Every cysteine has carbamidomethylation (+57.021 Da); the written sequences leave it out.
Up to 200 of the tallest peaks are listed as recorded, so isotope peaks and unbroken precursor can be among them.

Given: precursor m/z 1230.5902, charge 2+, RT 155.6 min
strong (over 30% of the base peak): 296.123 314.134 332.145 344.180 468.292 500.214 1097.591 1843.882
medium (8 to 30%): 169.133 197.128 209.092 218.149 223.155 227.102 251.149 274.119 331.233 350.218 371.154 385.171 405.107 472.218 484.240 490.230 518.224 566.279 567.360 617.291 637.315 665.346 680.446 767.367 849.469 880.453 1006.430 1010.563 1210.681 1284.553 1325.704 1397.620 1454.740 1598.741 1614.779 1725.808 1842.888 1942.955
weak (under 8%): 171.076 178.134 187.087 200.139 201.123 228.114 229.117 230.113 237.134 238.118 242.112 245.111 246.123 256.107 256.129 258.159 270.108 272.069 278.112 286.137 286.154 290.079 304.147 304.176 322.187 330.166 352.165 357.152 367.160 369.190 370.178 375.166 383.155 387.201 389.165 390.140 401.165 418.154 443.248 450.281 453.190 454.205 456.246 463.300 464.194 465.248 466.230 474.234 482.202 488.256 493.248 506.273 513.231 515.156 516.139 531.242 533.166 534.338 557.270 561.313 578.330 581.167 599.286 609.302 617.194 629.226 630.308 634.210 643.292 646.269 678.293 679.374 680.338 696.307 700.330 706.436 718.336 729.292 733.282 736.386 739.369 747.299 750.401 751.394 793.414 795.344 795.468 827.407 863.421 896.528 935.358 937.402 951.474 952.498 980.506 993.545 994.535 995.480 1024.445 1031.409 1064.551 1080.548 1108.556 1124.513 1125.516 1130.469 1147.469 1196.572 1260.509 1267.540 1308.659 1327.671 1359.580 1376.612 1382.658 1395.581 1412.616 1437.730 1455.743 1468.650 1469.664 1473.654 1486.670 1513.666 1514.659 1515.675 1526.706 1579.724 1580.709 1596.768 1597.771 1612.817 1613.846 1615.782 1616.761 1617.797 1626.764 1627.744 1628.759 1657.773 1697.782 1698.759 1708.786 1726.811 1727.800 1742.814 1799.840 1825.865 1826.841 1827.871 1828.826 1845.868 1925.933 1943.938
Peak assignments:
- y(2) +AK, 218.149
- y(3) +I, 331.233
- y(4) +H, 468.292
- y(5) +V, 567.360
- y(6) +L, 680.446
- y(7) +D, 795.468
- y(8) +T, 896.528
- y(9) +N, 1010.563
- y(10) +S, 1097.591
- y(11) +L, 1210.681
- y(12) +D, 1325.704
- y(13) +E, 1454.740
- y(14) +C, 1614.779
- y(16) +TQ, 1843.882
- y(17) +V, 1942.955
- b(2) +(ac)-TT, 245.111
- b(3) +S, 332.145
- b(4) +W, 518.224
- b(5) +V, 617.291
- b(6) +T, 718.336
- b(8) +QC, 1006.430
- y(2)-H2O, 200.139
- y(2)-NH3, 201.123
- y(4)-H2O, 450.281
- y(9)-NH3, 993.545
- y(13)-NH3, 1437.730
- y(14)-H2O, 1596.768
- y(15)-NH3, 1725.808
- y(16)-H2O, 1825.865
- y(16)-NH3, 1826.841
- y(17)-NH3, 1925.933
- b(2)-H2O, 227.102
- b(3)-H2O, 314.134
- b(4)-H2O, 500.214
- b(5)-H2O, 599.286
- b(6)-H2O, 700.330
- a(3), 304.147
- a(4), 490.230
- int(HI-CO), 223.155
- int(DL), 229.117
- int(TQ), 230.113
- int(VH), 237.134
- int(SW-CO), 246.123
- int(HI), 251.149
- int(SW-H2O), 256.107
- int(WV-CO), 258.159
- int(CE-H2O), 272.069
- int(SW), 274.119
- int(WV), 286.154
- int(CE), 290.079
- int(HIA), 322.187
- int(TDL), 330.166
- int(LVH), 350.218
- int(TSW-H2O), 357.152
- int(WVT-H2O), 369.190
- int(TSW), 375.166
- int(WVT), 387.201
- int(TQC), 390.140
- int(CED), 405.107
- int(SNTD), 418.154
- int(LVHI), 463.300
- int(DLVH), 465.248
- int(TSWV), 474.234
- int(QCED), 533.166
- y(13) 13C, 1455.743
- y(14)-H2O 13C, 1597.771
- y(14) 13C, 1615.782
- y(15)-NH3 13C, 1726.811
Ranked matches:
1) (ac)-TTSWVTQCEDLSNTDLVHIAK - very high
Error: +0.8 ppm; Matched intensity: 55%; Bonds covered: 18 of 20; Source protein: 14-3-3 protein, putative (G4LUI7); Taxon: Schistosoma mansoni; Precursor neutral mass: 2459.166 Da; Order not shown by the fragments: T1-T2, A20-K21
Likely interfering peptide: IAPSHMLVMTDEGFQIAGAAEGGGHSAASAPGTEVPVE (3+, m/z 1231.25): y(3) 344.180, y(4) 443.248, b(5) 506.273, b(6) 637.315, b(7) 750.401, b(8) 849.469, b(9) 980.506, b(11) 1196.572, b(15) 1657.773

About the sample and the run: Sample from Schistosoma mansoni. The protease used was trypsin.